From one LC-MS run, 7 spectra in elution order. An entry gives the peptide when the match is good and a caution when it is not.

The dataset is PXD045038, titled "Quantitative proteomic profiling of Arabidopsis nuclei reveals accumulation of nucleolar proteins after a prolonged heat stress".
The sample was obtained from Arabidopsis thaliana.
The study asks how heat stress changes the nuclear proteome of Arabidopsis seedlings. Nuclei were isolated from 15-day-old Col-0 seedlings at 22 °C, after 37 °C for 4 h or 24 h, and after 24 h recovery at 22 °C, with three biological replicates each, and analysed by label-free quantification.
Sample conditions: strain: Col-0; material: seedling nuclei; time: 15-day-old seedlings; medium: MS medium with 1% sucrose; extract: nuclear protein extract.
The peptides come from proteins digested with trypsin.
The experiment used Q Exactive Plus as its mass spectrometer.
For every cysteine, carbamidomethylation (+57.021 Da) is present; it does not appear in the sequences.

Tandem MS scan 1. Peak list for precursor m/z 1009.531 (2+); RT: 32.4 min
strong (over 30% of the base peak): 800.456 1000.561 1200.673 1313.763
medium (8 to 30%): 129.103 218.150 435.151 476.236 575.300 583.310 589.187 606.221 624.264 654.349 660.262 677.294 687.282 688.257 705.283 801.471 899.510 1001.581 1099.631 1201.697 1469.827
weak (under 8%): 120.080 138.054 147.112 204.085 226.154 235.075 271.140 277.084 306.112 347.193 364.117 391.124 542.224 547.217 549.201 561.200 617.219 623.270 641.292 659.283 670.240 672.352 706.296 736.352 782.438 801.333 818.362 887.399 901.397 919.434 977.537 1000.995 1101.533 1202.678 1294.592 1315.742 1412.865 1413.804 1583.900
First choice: ASM[Oxidation]ENGVLTVTVPKVEEAK 99%
Interpreted peaks:
ion	m/z
y1-H2O+	129.103
y1+	147.112
y2+	218.150
int(PK)	226.154
int(SM[Oxidation])	235.075
int(NGV)	271.140
int(M[Oxidation]E)	277.084
b3+	306.112
y3+	347.193
int(SM[Oxidation]E)	364.117
int(M[Oxidation]EN)	391.124
b4+	435.151
y4+	476.236
b5+	549.201
y5+	575.300
int(PKVEE)	583.310
b6-NH3+	589.187
b6+	606.221
a7+	677.294
b7-H2O+	687.282
b7-NH3+	688.257
b7+	705.283
y7-H2O+	782.438
y7+	800.456
b8-NH3+	801.333
b8+	818.362
y8+	899.510
b9-H2O+	901.397
b9+	919.434
y9+	1000.561
p-NH3++	1000.995
y10+	1099.631
b11-H2O+	1101.533
y11+	1200.673
y12+	1313.763
y15+	1583.900

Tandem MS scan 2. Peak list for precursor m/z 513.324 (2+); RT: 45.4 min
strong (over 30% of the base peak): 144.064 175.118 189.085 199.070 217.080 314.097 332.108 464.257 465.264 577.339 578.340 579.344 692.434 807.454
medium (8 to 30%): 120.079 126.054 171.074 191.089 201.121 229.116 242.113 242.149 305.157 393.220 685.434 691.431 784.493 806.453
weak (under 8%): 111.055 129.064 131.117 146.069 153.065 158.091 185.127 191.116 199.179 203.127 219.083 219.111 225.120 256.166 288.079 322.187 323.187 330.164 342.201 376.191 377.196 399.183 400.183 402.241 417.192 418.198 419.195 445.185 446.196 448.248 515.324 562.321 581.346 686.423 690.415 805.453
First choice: LQVGLLGLGR 40%
Interpreted peaks:
ion	m/z
y1-NH3+	158.091
y1+	175.118
b2-NH3+	225.120
b2+	242.149
y4+	402.241
y5+	515.324
y7+	685.434
y8+	784.493

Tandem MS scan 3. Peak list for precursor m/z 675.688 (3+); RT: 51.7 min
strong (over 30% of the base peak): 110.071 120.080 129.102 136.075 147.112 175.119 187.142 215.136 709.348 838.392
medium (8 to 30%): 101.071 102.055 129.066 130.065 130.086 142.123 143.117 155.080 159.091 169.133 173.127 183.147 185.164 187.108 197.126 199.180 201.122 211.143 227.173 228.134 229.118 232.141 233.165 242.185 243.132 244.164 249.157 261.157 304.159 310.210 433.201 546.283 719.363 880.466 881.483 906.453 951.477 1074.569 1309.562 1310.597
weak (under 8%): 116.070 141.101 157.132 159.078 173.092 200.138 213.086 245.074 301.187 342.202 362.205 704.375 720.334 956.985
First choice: ITLFLKDDQLEYLEER 99%
Interpreted peaks:
ion	m/z
Imm-Q	101.071
Imm-E	102.055
Imm-F	120.080
Imm-Y	136.075
y1+	175.119
a2+	187.142
b2-H2O+	197.126
b2+	215.136
int(LF-CO)	233.165
int(LK)	242.185
int(LE)	243.132
int(LF)	261.157
y2+	304.159
b3-H2O+	310.210
int(TLF)	362.205
y3+	433.201
y4+	546.283
y5+	709.348
y6+	838.392
y7+	951.477
b9+	1074.569
y10+	1309.562

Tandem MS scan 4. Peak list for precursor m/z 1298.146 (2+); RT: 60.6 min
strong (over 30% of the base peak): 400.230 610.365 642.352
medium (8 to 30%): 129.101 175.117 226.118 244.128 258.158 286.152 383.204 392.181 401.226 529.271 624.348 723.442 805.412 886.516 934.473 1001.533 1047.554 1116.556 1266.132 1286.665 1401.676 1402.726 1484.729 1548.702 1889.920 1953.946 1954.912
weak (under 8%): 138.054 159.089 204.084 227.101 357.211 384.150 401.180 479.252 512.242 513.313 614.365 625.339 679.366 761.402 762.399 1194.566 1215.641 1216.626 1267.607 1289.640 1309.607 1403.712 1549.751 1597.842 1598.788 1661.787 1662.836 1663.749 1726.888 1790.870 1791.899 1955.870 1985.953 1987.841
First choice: WVDKIYELM[Oxidation]DAVDDYIPIPQR 99%
Interpreted peaks:
ion	m/z
Imm-W	159.089
y1+	175.117
int(PQ)	226.118
int(DK)	244.128
a2+	258.158
b2+	286.152
int(DKI)	357.211
y3-NH3+	383.204
int(DYI)	392.181
y3+	400.230
b3+	401.180
b4-NH3+	512.242
y4+	513.313
b4+	529.271
y5+	610.365
a5+	614.365
b5-H2O+	624.348
b5-NH3+	625.339
b5+	642.352
y6+	723.442
b6+	805.412
y7+	886.516
b7+	934.473
y8+	1001.533
b8+	1047.554
y9+	1116.556
b9+	1194.566
y10+	1215.641
p-CH4SO++	1266.132
y11+	1286.665
p-NH3++	1289.640
b10+	1309.607
y12+	1401.676
y13-CH4SO+	1484.729
y15+	1790.870
y16-CH4SO+	1889.920
y16+	1953.946
b16+	1985.953

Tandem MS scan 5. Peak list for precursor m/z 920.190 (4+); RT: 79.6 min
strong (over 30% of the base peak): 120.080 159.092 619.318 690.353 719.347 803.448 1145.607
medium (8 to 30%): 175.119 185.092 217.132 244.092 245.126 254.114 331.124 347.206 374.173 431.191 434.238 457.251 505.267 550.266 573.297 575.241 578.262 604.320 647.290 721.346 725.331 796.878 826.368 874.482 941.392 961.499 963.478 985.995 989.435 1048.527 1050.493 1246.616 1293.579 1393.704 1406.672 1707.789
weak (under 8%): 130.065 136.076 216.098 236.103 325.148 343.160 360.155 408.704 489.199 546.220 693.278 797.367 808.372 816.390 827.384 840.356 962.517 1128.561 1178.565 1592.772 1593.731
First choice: RSNVFDPFSQDLWDPFEGFFTPSSALANASTAR 99%
Interpreted peaks:
ion	m/z
Imm-F	120.080
Imm-W	159.092
y1+	175.119
int(PS)	185.092
int(SQ)	216.098
int(QD)	244.092
int(SQD)	331.124
int(PSSA)	343.160
y3+	347.206
int(FDP)	360.155
int(PFE)	374.173
b7++	408.704
int(PFEG)	431.191
y4+	434.238
b4+	457.251
int(DPFE)	489.199
y5+	505.267
y12++	573.297
int(PFEGF)	578.262
b5+	604.320
y6+	619.318
b11++	647.290
y7+	690.353
b6+	719.347
int(PFEGFF)	725.331
b13++	796.878
y8+	803.448
b7+	816.390
y9+	874.482
y10+	961.499
b8+	963.478
y19++	985.995
y11+	1048.527
b9+	1050.493
y12-NH3+	1128.561
y12+	1145.607
b10+	1178.565
y13+	1246.616
b11+	1293.579
y14+	1393.704
b12+	1406.672
b13+	1592.772
b14+	1707.789

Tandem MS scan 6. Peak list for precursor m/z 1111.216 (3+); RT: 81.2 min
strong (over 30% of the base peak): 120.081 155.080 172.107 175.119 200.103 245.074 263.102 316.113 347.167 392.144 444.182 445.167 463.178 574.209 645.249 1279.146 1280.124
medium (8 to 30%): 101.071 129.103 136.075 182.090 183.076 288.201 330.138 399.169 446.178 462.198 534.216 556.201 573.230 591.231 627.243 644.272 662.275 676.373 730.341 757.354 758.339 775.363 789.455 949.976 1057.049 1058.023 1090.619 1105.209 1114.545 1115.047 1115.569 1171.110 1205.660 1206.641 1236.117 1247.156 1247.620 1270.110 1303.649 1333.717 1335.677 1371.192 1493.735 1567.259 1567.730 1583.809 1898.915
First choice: QAFDEAISELDTLGEESYKDSTLIM[Oxidation]QLLR 99%
Interpreted peaks:
ion	m/z
a1+	101.071
Imm-F	120.081
Imm-Y	136.075
a2+	172.107
y1+	175.119
b2-H2O+	182.090
b2-NH3+	183.076
b2+	200.103
int(DE)	245.074
int(FD)	263.102
y2+	288.201
int(DEA)	316.113
b3+	347.167
int(FDE)	392.144
b4-H2O+	444.182
b4-NH3+	445.167
b4+	462.198
int(AFDE)	463.178
b5-H2O+	573.230
b5-NH3+	574.209
b5+	591.231
b6-H2O+	644.272
b6-NH3+	645.249
b6+	662.275
y5+	676.373
b7-H2O+	757.354
b7-NH3+	758.339
b7+	775.363
y6+	789.455
y16++	949.976
y18++	1057.049
y9+	1090.619
p-H2O+++	1105.209
y19++	1114.545
y19++ 13C	1115.047
y20++	1171.110
y10+	1205.660
y22-H2O++	1270.110
y22++	1279.146
y23++	1335.677
y24++	1371.192
y16+	1898.915

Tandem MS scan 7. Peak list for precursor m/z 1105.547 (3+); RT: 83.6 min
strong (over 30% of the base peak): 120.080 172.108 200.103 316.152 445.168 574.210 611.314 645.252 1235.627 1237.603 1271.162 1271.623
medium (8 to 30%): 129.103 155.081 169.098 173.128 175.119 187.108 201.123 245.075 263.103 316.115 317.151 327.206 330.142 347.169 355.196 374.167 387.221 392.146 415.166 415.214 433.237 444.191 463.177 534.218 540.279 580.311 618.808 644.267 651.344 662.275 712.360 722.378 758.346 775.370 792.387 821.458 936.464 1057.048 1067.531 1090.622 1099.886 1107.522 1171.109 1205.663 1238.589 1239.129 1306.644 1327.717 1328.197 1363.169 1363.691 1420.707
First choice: [Gln->pyro-Glu]-QAFDEAISELDTLGEESYKDSTLIM[Oxidation]QLLR 90%
Interpreted peaks:
ion	m/z
Imm-F	120.080
a2+	155.081
y1+	175.119
int(DEA)	316.115
b3+	330.142
int(FDE)	392.146
b4+	445.168
b5+	574.210
b6+	645.252
b7+	758.346
y18++	1057.048
y9+	1090.622
y20++	1171.109
y10+	1205.663
y21++	1235.627